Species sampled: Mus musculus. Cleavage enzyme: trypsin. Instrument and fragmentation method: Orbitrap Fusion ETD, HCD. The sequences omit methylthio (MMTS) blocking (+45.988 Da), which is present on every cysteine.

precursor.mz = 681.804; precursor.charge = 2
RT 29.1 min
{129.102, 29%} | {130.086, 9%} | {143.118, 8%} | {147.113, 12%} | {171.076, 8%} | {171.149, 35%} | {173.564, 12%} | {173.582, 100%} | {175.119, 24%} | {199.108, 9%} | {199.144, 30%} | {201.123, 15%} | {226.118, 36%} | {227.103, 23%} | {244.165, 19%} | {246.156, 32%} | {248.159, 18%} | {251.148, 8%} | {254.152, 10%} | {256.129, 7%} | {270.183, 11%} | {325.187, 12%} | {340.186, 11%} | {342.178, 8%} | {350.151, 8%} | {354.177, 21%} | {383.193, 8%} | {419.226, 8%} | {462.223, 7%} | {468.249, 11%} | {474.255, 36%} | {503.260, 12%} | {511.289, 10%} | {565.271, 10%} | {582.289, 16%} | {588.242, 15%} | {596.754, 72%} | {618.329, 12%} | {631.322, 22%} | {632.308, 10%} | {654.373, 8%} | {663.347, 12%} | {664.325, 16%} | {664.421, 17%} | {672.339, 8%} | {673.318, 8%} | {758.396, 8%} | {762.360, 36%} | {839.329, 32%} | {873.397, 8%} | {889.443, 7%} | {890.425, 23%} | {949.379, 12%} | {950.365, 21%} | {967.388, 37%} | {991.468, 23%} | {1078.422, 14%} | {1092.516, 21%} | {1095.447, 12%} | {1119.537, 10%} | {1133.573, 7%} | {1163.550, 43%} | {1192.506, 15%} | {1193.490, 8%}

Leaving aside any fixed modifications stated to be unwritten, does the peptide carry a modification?
No modifications to list.

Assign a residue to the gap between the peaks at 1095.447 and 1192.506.
Spacing 97.059 -> proline (P), residue mass 97.053.

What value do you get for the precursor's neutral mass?
Multiplying (m/z − 1.00728) by 2 gives a neutral mass of 1361.593 Da.

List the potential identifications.
- VAPQQCSEPETK	very high

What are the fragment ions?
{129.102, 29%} [y1-H2O] | {130.086, 9%} [y1-NH3] | {143.118, 8%} [a2] | {147.113, 12%} [y1] | {171.076, 8%} [none] | {171.149, 35%} [none] | {173.564, 12%} [none] | {173.582, 100%} [none] | {175.119, 24%} [none] | {199.108, 9%} [none] | {199.144, 30%} [none] | {201.123, 15%} [none] | {226.118, 36%} [none] | {227.103, 23%} [none] | {244.165, 19%} [none] | {246.156, 32%} [none] | {248.159, 18%} [y2] | {251.148, 8%} [none] | {254.152, 10%} [none] | {256.129, 7%} [none] | {270.183, 11%} [none] | {325.187, 12%} [none] | {340.186, 11%} [none] | {342.178, 8%} [none] | {350.151, 8%} [none] | {354.177, 21%} [internal PQQ] | {383.193, 8%} [none] | {419.226, 8%} [none] | {462.223, 7%} [none] | {468.249, 11%} [none] | {474.255, 36%} [y4] | {503.260, 12%} [none] | {511.289, 10%} [none] | {565.271, 10%} [none] | {582.289, 16%} [none] | {588.242, 15%} [y10-NH3(2+)] | {596.754, 72%} [y10(2+)] | {618.329, 12%} [none] | {631.322, 22%} [none] | {632.308, 10%} [none] | {654.373, 8%} [none] | {663.347, 12%} [none] | {664.325, 16%} [none] | {664.421, 17%} [none] | {672.339, 8%} [none] | {673.318, 8%} [none] | {758.396, 8%} [none] | {762.360, 36%} [none] | {839.329, 32%} [y7] | {873.397, 8%} [none] | {889.443, 7%} [none] | {890.425, 23%} [none] | {949.379, 12%} [y8-H2O] | {950.365, 21%} [y8-NH3] | {967.388, 37%} [y8] | {991.468, 23%} [none] | {1078.422, 14%} [y9-NH3] | {1092.516, 21%} [none] | {1095.447, 12%} [y9] | {1119.537, 10%} [none] | {1133.573, 7%} [none] | {1163.550, 43%} [none] | {1192.506, 15%} [y10] | {1193.490, 8%} [none]
Probable second peptide in the scan: VVATTQMQAADAR (2+), giving y1 175.119, b2 199.144, y2 246.156, b3 270.183, y5 503.260, y6 631.322, y7 762.360, y9 991.468, y10 1092.516, y11 1163.550